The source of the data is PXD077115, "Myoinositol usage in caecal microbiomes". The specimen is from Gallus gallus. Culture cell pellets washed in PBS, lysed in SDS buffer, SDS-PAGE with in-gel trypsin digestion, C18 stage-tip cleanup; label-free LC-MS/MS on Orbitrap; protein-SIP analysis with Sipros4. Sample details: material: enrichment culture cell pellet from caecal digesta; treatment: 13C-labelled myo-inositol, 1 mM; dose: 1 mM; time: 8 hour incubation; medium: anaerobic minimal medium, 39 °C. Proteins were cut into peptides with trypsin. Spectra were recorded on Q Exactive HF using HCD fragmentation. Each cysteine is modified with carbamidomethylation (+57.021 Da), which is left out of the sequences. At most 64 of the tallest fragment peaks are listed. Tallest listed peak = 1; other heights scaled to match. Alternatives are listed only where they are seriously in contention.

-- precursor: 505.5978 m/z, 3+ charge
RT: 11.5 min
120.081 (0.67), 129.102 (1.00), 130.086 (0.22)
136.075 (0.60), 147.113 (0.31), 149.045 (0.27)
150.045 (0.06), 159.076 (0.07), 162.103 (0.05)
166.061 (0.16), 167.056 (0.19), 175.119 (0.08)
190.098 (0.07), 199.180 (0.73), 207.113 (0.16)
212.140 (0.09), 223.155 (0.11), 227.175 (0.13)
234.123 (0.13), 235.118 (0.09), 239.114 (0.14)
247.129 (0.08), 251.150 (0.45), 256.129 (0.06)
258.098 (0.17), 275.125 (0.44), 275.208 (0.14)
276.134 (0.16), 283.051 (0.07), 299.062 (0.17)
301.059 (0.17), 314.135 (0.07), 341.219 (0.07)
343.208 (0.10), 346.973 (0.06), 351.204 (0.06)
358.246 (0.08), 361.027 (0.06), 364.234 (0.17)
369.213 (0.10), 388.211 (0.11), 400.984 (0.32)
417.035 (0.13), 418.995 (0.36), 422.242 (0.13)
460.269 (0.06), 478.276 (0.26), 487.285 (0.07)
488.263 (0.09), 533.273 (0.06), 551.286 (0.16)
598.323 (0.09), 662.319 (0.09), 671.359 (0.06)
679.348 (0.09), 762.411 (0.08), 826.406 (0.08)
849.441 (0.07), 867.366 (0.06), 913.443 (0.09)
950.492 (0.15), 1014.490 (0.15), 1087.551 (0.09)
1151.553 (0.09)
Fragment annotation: F immonium (120.08); y(1)-H2O (129.10); y(1)-NH3 (130.09); y(1) (147.11); a(2) (199.18); b(2) (227.18); b(4)(2+) (251.15); y(2) (275.21); y(3)-CH4SO (358.25); b(3) (364.23); LHH internal (388.21); y(3) (422.24); y(4)-CH4SO (487.29); y(4)-H2O (533.27); y(4) (551.29); y(5)-NH3 (662.32); b(6)-H2O (671.36); y(5) (679.35); y(6)-CH4SO (762.41); y(6) (826.41); y(7)-CH4SO (849.44); y(7) (913.44); y(8)-CH4SO (950.49); y(8) (1014.49); y(9)-CH4SO (1087.55); y(9) (1151.55)
Proposed peptides:
* ILHHTSFQEM(+15.99)KK, probability 0.99
Modifications: oxidation on M10; Elemental formula: C67H107N19O19S; Mass error: +0.3 ppm; Backbone bonds with an ion: 10 of 11; Protein's organism: Gallus gallus; Neutral mass: 1513.772 Da; Residues the ladder does not order: none